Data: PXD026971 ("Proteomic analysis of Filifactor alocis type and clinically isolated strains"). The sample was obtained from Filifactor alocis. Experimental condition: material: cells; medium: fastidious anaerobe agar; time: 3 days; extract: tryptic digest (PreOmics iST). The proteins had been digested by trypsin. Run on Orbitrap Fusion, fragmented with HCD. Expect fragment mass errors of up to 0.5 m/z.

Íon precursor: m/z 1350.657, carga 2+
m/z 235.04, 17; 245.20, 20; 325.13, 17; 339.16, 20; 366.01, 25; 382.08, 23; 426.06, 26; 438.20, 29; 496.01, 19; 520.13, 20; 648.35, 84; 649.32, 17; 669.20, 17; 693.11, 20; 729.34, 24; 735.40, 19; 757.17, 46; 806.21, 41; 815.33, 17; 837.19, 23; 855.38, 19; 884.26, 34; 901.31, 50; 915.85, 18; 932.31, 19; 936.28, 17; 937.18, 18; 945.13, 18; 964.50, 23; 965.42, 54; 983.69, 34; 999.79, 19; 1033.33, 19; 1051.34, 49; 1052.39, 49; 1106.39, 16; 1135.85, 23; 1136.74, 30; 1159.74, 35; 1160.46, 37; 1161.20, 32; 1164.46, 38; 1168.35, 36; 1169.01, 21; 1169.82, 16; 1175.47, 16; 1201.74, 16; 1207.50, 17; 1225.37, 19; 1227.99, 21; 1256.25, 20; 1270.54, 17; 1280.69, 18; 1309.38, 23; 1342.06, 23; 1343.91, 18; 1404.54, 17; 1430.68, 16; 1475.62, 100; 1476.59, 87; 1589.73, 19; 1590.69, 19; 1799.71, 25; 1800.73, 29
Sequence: AYMPM[+15.9949]FGSPLNPVDISGTASPIQYK
How sure: 75%
Alternatives: AYM[+15.9949]PMFGSPLNPVDISGTASPIQYK (20%)
Protein match: CoA binding domain protein (HMPREF0389_00226, D6GRM0)
Marked peaks for the first candidate:
* 1475.62 = y14
* 1476.59 = y14 iso1
* 648.35 = y5
* 901.31 = b8
* 1051.34 = y10
* 757.17 = b6
* 806.21 = y7
* 1164.46 = y11
* 1168.35 = y22^2
* 438.20 = y3
* 1800.73 = y17 iso1
* 366.01 = b3
* 1799.71 = y17
* 729.34 = y14-H2O^2 or a6
* 964.50 = y9
* 735.40 = y6
* 1590.69 = y15 iso1
* 1225.37 = b11
* 1589.73 = y15
* 1033.33 = y10-H2O
* 1404.54 = b13-NH3
* 649.32 = y5 iso1
* 1207.50 = b11-H2O
* 235.04 = b2